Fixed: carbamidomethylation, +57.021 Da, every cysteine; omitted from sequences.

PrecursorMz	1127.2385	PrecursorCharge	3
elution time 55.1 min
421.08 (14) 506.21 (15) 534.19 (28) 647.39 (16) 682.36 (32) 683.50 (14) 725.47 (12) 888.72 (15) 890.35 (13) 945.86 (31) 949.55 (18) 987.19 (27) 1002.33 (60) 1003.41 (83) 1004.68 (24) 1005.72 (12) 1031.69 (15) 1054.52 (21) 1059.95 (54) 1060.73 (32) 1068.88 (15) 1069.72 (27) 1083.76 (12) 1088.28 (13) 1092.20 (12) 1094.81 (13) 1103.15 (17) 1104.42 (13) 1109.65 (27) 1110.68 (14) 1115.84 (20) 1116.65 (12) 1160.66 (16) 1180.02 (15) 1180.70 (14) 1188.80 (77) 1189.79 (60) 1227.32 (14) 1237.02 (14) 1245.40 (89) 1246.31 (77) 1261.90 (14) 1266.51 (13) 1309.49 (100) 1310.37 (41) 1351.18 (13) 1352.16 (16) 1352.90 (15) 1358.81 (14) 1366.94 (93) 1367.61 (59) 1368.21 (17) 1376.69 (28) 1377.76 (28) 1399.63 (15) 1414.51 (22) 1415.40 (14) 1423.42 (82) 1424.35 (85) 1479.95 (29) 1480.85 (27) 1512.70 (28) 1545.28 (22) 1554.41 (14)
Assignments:
y6	682.36
y17++	888.72
y19++	1002.33
y20++	1059.95
y22++	1188.80
y23++	1245.40
y24++	1309.49
y25++	1366.94
y26++	1423.42
y27++	1479.95
y28++	1545.28
b4	421.08
b5	534.19
b6	647.39
b8	890.35
b9	1003.41
b12	1376.69
a5	506.21
y18++ or b17-H2O++	945.86
y6 M+1	683.50
b12 M+1	1377.76
Peptide matches:
1. AFAMIIDKLEEDINSSMTNSTAASRPPVTLR via the M+1 peak (prob. 0.30)
2. AFAMIIDKLEEDINSSMTN[Deamidated]STAASRPPVTLR (prob. 0.30)
3. AFAMIIDKLEEDIN[Deamidated]SSMTNSTAASRPPVTLR (prob. 0.25)
Species: Rattus norvegicus; Precursor neutral mass: 3378.694 Da (M+1 peak)

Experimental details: This one is from Rattus norvegicus. The study tests whether topical eye drops of DHED, a retina-targeted prodrug of 17β-estradiol, protect visual function and the retinal proteome after optic nerve crush in ovariectomized middle-aged female Brown Norway rats. Retinas from crushed and contralateral eyes of sham-operated rats, crushed eyes of ovariectomized rats given DHED or vehicle, and retinas of young intact females as a reference were analysed by label-free shotgun proteomics. Sample conditions: strain: Brown Norway; material: retina. The protease here was trypsin. Spectra were acquired on LTQ Orbitrap Velos. Low-resolution MS/MS; allow 0.5 m/z on fragment masses.